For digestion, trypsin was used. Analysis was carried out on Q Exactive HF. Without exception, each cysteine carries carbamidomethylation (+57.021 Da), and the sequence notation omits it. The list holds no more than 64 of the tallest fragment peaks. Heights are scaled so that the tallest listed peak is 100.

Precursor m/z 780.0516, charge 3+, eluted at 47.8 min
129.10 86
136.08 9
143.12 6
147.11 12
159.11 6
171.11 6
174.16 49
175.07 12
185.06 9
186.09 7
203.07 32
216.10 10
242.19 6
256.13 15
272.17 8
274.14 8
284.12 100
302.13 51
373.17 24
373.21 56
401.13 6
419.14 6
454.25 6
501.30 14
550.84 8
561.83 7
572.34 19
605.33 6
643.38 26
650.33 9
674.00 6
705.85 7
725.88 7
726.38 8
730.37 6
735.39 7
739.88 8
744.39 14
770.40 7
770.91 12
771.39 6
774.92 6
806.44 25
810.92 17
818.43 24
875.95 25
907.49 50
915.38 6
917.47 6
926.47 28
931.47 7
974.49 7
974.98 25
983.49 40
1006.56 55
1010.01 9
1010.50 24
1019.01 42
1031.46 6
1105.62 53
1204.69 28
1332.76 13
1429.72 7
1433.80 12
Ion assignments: 147.11 = y1, 373.21 = y3, 501.30 = y4, 572.34 = y5, 643.38 = y6, 806.44 = y7, 907.49 = y8, 454.25 = y8(2+), 1006.56 = y9, 1105.62 = y10, 1204.69 = y11, 1332.76 = y12, 1433.80 = y13, 774.92 = y14(2+), 818.43 = y15(2+), 875.95 = y16(2+), 926.47 = y17(2+), 1019.01 = y19(2+), 203.07 = b2, 302.13 = b3, 373.17 = b4, 129.10 = y1-18, 917.47 = y17-18(2+), 974.98 = y18-17(2+), 1010.01 = y19-18(2+), 1010.50 = y19-17(2+), 185.06 = b2-18, 284.12 = b3-18, 175.07 = a2, 274.14 = a3, 143.12 = internal VA-28, 171.11 = internal VA, 186.09 = internal AN, 216.10 = internal NT, 419.14 = internal TDSD, 136.08 = imm Y
Best candidate: DSVANTDSDTQVVVTYAAKPEK 0.99
Theoretical neutral mass: 2337.1336 Da; Explained intensity: 76%; Backbone bonds with an ion: 19 of 21; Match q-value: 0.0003; Neutral mass: 2337.133 Da; Residues the ladder does not order: D1-S2, P20-E21